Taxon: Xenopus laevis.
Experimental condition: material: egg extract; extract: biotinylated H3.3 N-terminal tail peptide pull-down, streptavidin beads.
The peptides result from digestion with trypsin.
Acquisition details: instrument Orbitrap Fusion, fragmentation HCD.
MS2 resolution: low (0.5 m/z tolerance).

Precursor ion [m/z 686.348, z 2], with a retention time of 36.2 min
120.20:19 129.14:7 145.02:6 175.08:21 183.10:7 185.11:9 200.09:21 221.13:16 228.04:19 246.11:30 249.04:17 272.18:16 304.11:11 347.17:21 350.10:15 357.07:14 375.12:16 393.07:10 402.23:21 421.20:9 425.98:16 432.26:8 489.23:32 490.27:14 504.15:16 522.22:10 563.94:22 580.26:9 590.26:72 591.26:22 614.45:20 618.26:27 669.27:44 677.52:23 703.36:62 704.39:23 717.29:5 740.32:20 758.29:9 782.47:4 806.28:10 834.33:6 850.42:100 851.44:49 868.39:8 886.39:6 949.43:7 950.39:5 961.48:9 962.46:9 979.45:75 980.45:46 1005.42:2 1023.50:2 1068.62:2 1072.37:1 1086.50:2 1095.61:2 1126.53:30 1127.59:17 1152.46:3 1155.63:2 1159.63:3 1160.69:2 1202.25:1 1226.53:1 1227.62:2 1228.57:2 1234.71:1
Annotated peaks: b2 (145.02) | y1 (175.08) | b3-H2O (228.04) | b3 (246.11) | y2 (304.11) | b4-H2O (375.12) | b4 (393.07) | y7^2 (425.98) | y3 (432.26) | y4 (489.23) | y4+i (490.27) | b5-H2O (504.15) | b5 (522.22) | y9^2 (563.94) | y5 (590.26) | y5+i (591.26) | y10^2 (614.45) | b6 (669.27) | precursor-H2O^2 (677.52) | y6 (703.36) | y6+i (704.39) | b7 (782.47) | y7 (850.42) | y7+i (851.44) | y8-H2O (961.48) | y8-NH3 (962.46) | y8 (979.45) | y8+i (980.45) | y9 (1126.53) | y9+i (1127.59) | y10 (1227.62) | y10+i (1228.57)
Sequence: SGTFEFITGKER
Probability correct: 0.99
Modified residues: none | Elemental formula: C61H94N16O20 | Share of listed intensity explained: 72% | Cleavages seen: 10 of 11 | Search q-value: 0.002 | Protein match: MGC83495 protein (vwa5a.2.L, Q6IND5) | Species: Xenopus laevis | Measured neutral mass: 1370.681 Da | Cleavage: one end was not made by the enzyme | Stretches of unproven order: S1-G2